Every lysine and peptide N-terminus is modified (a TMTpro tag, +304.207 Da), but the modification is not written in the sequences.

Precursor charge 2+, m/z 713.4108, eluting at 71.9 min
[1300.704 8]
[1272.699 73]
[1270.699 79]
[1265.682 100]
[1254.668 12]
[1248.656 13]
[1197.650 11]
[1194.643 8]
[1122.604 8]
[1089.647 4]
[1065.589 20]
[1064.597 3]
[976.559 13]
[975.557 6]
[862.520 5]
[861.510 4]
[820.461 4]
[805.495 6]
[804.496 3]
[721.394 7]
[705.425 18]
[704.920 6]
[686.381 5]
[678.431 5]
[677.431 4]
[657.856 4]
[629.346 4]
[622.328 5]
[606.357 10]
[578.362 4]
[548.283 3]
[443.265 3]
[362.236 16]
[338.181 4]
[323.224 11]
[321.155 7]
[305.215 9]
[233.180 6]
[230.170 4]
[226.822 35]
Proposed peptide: GPFVVGNIYR
Confidence: 99%
Molecular formula: C61[13C]7H105N15[15N]2O16
Theoretical neutral mass: 1424.8101 Da
Mass error: -2.1 ppm
Matched intensity: 19%
Bonds covered: 7 of 9
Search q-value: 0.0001
Taxon: Bdellovibrio bacteriovorus
Peak annotations:
[1300.704 8] = ?
[1272.699 73] = ?
[1270.699 79] = ?
[1265.682 100] = ?
[1254.668 12] = ?
[1248.656 13] = ?
[1197.650 11] = ?
[1194.643 8] = ?
[1122.604 8] = ?
[1089.647 4] = ?
[1065.589 20] = ?
[1064.597 3] = y9
[976.559 13] = ?
[975.557 6] = b7
[862.520 5] = ?
[861.510 4] = b6
[820.461 4] = y7
[805.495 6] = ?
[804.496 3] = b5
[721.394 7] = y6
[705.425 18] = b4
[704.920 6] = ?
[686.381 5] = ?
[678.431 5] = ?
[677.431 4] = a4
[657.856 4] = ?
[629.346 4] = ?
[622.328 5] = y5
[606.357 10] = b3
[578.362 4] = a3
[548.283 3] = y4-NH3
[443.265 3] = ?
[362.236 16] = b1
[338.181 4] = y2
[323.224 11] = ?
[321.155 7] = y2-NH3
[305.215 9] = whole tag
[233.180 6] = ?
[230.170 4] = ?
[226.822 35] = ?

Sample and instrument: Sample source (organism): Bdellovibrio bacteriovorus HD100. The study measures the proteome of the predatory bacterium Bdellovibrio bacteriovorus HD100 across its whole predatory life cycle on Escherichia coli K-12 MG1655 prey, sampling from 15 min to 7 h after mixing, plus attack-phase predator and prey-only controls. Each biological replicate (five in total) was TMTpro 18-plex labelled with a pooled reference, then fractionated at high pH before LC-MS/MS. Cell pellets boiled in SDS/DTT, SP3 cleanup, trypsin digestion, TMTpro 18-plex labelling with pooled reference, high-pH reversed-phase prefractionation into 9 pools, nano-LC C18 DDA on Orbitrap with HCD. Enzyme used for proteolysis: trypsin. The instrument was Orbitrap Fusion Lumos.